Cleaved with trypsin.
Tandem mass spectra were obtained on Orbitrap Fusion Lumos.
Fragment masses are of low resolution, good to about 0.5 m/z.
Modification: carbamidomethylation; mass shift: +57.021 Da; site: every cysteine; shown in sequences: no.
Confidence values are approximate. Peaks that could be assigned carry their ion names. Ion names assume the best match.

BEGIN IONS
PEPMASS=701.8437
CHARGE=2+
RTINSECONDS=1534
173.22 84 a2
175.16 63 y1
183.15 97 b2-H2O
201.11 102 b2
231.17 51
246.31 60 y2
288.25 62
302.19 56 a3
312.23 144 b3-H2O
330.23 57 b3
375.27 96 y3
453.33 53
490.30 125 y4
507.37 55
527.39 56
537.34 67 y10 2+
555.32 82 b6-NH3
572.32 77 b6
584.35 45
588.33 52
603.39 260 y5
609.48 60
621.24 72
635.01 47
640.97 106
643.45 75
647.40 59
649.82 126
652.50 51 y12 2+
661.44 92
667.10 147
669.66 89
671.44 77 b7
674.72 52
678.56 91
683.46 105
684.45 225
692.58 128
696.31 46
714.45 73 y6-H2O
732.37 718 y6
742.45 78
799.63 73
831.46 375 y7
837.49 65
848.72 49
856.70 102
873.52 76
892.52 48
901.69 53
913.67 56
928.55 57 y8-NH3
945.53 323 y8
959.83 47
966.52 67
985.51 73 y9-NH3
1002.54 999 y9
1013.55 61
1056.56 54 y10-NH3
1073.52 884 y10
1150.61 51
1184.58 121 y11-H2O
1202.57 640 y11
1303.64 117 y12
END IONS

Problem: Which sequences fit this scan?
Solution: VTEAGNVEIDEAR
P(correct): 99%